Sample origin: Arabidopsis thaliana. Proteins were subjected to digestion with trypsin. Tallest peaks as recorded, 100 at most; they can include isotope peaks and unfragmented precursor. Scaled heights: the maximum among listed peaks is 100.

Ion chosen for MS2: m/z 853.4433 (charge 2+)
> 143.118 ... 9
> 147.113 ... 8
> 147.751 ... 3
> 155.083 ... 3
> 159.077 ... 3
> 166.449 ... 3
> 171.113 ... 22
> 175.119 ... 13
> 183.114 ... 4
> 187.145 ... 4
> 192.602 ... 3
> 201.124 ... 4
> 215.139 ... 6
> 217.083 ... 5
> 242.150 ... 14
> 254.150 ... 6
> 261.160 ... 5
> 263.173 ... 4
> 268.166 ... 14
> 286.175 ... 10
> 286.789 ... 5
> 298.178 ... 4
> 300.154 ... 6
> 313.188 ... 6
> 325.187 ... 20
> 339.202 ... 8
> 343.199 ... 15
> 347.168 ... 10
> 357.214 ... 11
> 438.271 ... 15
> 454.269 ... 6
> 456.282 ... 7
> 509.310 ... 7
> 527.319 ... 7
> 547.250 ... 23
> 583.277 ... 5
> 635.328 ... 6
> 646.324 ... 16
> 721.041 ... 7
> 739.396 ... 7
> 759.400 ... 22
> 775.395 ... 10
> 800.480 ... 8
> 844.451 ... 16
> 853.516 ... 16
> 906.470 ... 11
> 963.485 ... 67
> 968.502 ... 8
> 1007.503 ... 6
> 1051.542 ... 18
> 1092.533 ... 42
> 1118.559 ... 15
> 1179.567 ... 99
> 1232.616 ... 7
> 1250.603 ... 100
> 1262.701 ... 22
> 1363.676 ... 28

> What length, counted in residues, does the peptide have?
Residue count: 17.

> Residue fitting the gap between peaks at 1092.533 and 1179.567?
Gap: 87.034 | Match: serine (S) | Residue mass: 87.032

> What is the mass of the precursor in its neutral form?
It comes to 1704.872 Da, via (m/z − 1.00728) × 2.

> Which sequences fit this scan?
AVATLASEGFLVAEGDR - 99%

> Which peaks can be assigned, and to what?
175.12 y1, 347.17 y3, 547.25 y5, 759.40 y7, 906.47 y8, 963.49 y9, 1092.53 y10, 1179.57 y11, 1250.60 y12, 1363.68 y13, 171.11 b2, 242.15 b3, 343.20 b4, 456.28 b5, 527.32 b6, 325.19 b4-H2O, 438.27 b5-H2O, 509.31 b6-H2O, 143.12 a2, 159.08 internal AS, 187.15 internal TL-CO, 215.14 internal TL, 217.08 internal SE, 261.16 internal FL, 268.17 internal ATL-H2O, 286.18 internal ATL, 300.15 internal VAE, 357.21 internal ATLA